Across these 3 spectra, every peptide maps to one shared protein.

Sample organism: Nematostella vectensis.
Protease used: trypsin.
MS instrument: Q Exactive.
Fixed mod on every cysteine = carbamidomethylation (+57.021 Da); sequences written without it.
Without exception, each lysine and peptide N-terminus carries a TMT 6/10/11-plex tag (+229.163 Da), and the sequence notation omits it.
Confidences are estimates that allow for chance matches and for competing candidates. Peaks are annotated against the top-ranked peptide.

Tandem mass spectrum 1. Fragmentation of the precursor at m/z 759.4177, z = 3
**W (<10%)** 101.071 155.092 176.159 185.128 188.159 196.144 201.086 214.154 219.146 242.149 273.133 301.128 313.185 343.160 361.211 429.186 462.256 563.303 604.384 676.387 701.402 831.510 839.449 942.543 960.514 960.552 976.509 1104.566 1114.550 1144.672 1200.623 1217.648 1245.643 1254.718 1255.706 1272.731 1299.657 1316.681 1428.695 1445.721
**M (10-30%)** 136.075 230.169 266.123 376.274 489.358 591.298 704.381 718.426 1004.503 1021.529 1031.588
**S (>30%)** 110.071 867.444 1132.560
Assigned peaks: 101.07 [imm. Q], 110.07 [imm. H], 136.08 [imm. Y], 185.13 [int IA], 201.09 [int AE], 214.15 [int QI-28], 230.17 [intact tag], 242.15 [int QI], 266.12 [int HQ], 273.13 [int YH-28], 301.13 [int YH], 313.19 [int QIA], 343.16 [int LND], 361.21 [b1], 376.27 [y1], 429.19 [int YHQ], 462.26 [b2], 489.36 [y2], 563.30 [a3], 591.30 [b3], 604.38 [y3], 676.39 [a4], 701.40 [y4-17], 704.38 [b4], 718.43 [y4], 831.51 [y5], 839.45 [a5], 867.44 [b5], 942.54 [y6-18], 960.55 [y6], 976.51 [a6], 1004.50 [b6], 1031.59 [y7], 1104.57 [a7], 1114.55 [b7-18], 1132.56 [b7], 1144.67 [y8], 1217.65 [a8], 1245.64 [b8], 1254.72 [y9-18], 1255.71 [y9-17], 1272.73 [y9], 1299.66 [b9-17], 1316.68 [b9], 1428.70 [b10-17], 1445.72 [b10]
Match: MTELYHQIAELNDIK
Match probability: 0.99

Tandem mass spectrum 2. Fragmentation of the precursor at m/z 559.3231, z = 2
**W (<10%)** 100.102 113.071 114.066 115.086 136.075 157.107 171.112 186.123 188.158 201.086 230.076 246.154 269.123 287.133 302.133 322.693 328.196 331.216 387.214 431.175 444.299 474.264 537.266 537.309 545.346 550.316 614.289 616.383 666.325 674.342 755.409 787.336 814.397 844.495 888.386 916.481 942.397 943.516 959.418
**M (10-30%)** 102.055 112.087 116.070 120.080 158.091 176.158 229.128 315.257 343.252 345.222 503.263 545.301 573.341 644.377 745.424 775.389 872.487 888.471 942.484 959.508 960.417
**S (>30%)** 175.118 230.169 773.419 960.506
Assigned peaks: 102.06 [imm. E], 112.09 [imm. R-17], 157.11 [y1-18], 158.09 [y1-17], 171.11 [int VA], 175.12 [y1], 201.09 [int EA], 229.13 [y2-17], 230.17 [intact tag], 246.15 [y2], 302.13 [int TEA], 315.26 [a1], 328.20 [y3-17], 343.25 [b1], 345.22 [y3], 431.18 [int TEAE], 444.30 [b2], 474.26 [y4], 545.30 [y5], 545.35 [a3], 550.32 [precursor-18^2], 573.34 [b3], 616.38 [a4], 644.38 [b4], 674.34 [y6], 745.42 [a5], 755.41 [b5-18], 773.42 [b5], 775.39 [y7], 844.50 [a6], 872.49 [b6], 943.52 [b7]
Match: LTEAEVAR
Match probability: 0.99

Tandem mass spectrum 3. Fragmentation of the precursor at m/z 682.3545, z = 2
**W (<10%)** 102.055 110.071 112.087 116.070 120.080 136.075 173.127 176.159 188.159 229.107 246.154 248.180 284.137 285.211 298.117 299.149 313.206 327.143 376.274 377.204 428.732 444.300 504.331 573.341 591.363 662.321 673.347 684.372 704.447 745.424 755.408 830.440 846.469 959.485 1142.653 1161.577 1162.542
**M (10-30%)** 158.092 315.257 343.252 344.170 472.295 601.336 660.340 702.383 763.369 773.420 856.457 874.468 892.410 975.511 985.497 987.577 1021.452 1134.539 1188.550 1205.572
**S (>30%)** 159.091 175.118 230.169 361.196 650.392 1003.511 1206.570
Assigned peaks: 102.06 [imm. E], 112.09 [imm. R-17], 158.09 [y1-17], 159.09 [imm. W], 175.12 [y1], 230.17 [intact tag], 315.26 [a1], 343.25 [b1], 344.17 [y2-17], 361.20 [y2], 444.30 [a2], 472.30 [b2], 573.34 [a3], 601.34 [b3], 662.32 [y5], 673.35 [precursor-18^2], 684.37 [b4-18], 702.38 [b4], 745.42 [a5], 755.41 [b5-18], 763.37 [y6], 773.42 [b5], 846.47 [a6], 856.46 [b6-18], 874.47 [b6], 892.41 [y7], 975.51 [a7], 985.50 [b7-18], 1003.51 [b7], 1021.45 [y8]
Match: LEETATEWR
Match probability: 0.99

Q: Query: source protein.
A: Dystrophin (NEMVEDRAFT_v1g105253, A7S5C8).

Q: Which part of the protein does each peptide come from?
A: LEETATEWR (61-69), LTEAEVAR (204-211), MTELYHQIAELNDIK (342-356).

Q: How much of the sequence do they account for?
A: 32 of 852 residues covered (4%).